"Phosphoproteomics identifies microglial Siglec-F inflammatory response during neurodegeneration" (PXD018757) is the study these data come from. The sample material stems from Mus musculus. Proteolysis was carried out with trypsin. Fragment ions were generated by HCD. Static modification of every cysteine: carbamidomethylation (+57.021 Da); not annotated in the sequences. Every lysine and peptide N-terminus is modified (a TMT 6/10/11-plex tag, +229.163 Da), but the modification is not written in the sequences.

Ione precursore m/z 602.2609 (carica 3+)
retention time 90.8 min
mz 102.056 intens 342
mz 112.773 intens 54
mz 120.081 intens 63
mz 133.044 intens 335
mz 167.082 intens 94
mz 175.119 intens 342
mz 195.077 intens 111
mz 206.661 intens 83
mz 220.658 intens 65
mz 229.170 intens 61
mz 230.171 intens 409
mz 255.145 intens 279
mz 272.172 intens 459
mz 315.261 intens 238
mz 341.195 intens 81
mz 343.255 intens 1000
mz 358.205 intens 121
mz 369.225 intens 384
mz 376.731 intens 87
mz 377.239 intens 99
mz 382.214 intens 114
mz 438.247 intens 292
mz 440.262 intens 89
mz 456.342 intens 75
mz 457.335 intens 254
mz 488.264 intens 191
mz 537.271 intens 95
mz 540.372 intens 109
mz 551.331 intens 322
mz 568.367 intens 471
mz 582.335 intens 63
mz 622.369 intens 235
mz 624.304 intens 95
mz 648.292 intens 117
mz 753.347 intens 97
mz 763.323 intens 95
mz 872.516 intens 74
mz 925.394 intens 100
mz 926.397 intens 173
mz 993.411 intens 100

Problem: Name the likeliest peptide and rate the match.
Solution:
- FCSEGDCAIS(ph)PPR | very strong

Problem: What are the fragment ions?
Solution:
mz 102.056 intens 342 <immonium E>
mz 112.773 intens 54 <?>
mz 120.081 intens 63 <immonium F>
mz 133.044 intens 335 <immonium C(cam)>
mz 167.082 intens 94 <?>
mz 175.119 intens 342 <y1>
mz 195.077 intens 111 <?>
mz 206.661 intens 83 <?>
mz 220.658 intens 65 <?>
mz 229.170 intens 61 <?>
mz 230.171 intens 409 <cleaved tag>
mz 255.145 intens 279 <y2-NH3>
mz 272.172 intens 459 <y2>
mz 315.261 intens 238 <?>
mz 341.195 intens 81 <?>
mz 343.255 intens 1000 <?>
mz 358.205 intens 121 <?>
mz 369.225 intens 384 <y3>
mz 376.731 intens 87 <?>
mz 377.239 intens 99 <b1>
mz 382.214 intens 114 <?>
mz 438.247 intens 292 <y4-H3PO4>
mz 440.262 intens 89 <?>
mz 456.342 intens 75 <?>
mz 457.335 intens 254 <?>
mz 488.264 intens 191 <?>
mz 537.271 intens 95 <b2>
mz 540.372 intens 109 <?>
mz 551.331 intens 322 <y5-H3PO4>
mz 568.367 intens 471 <?>
mz 582.335 intens 63 <?>
mz 622.369 intens 235 <y6-H3PO4>
mz 624.304 intens 95 <b3>
mz 648.292 intens 117 <?>
mz 753.347 intens 97 <b4>
mz 763.323 intens 95 <?>
mz 872.516 intens 74 <?>
mz 925.394 intens 100 <b6>
mz 926.397 intens 173 <?>
mz 993.411 intens 100 <?>

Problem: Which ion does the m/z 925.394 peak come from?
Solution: At m/z 925.394 the ion is b6, which denotes the first 6 residues (FCSEGD), charge 1+.

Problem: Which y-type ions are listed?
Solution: y1, y2 and y3.

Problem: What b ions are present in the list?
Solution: b1, b2, b3, b4 and b6.